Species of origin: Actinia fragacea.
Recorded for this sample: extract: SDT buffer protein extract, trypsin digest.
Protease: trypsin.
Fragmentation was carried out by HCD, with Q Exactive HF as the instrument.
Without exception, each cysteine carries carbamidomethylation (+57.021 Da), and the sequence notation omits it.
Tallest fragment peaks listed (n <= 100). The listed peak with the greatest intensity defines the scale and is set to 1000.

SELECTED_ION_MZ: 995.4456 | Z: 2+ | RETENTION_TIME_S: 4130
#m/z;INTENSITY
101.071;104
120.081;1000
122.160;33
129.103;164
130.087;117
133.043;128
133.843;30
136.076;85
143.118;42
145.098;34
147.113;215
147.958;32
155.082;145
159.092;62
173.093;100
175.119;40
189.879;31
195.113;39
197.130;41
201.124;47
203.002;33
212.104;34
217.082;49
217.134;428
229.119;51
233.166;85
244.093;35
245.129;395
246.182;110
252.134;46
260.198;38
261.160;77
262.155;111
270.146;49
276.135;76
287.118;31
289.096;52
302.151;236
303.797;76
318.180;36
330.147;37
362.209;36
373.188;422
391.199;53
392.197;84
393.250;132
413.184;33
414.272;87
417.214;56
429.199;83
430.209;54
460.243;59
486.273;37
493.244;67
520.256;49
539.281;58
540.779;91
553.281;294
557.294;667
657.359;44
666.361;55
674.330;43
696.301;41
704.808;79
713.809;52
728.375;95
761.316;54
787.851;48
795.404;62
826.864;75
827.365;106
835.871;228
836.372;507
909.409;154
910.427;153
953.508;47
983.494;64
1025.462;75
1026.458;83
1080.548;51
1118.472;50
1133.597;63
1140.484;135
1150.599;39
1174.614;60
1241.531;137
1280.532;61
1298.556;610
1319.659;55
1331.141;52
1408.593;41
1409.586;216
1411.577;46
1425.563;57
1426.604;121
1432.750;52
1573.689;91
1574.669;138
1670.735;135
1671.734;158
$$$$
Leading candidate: ATFPFQGTDDDEICFVK
Certainty: 90%
Modifications: only the fixed ones
Chemical formula: C89H128N20O30S
Theoretical neutral mass: 1988.8826 Da
Precursor mass error: -3.0 ppm
Matched intensity: 64%
Cleavages seen: 15 of 16
Observed mass: 1988.877 Da
Order taken from the database: A1-T2
Explained peaks: y1 +K (147.113), y2 +V (246.182), y3 +F (393.250), y4 +C (553.281), y5 +I (666.361), y6 +E (795.404), y7 +D (910.427), y8 +D (1025.462), y9 +D (1140.484), y10 +T (1241.531), y11 +G (1298.556), y12 +Q (1426.604), y12²⁺ (713.809), y13 +F (1573.689), y14 +P (1670.735), y14²⁺ (835.871), y15²⁺ +F (909.409), b2 +AT (173.093), b4 +FP (417.214), y1-H2O (129.103), y1-NH3 (130.087), y11-H2O (1280.532), y12-H2O (1408.593), y12-NH3 (1409.586), y12-H2O²⁺ (704.808), y14-H2O²⁺ (826.864), y14-NH3²⁺ (827.365), b2-H2O (155.082), b3-H2O (302.151), b6-H2O (674.330), a2 (145.098), int(TD) (217.082), int(FP-CO) (217.134), int(FP) (245.129), int(FQ) (276.135), int(PFQ) (373.188), int(FPF) (392.197), int(PFQG) (430.209), int(TFPF) (493.244), int(FPFQ) (520.256), immonium Q (101.071), immonium F (120.081), immonium C(cam) (133.043), y8 M+1 (1026.458), y14 M+1 (1671.734)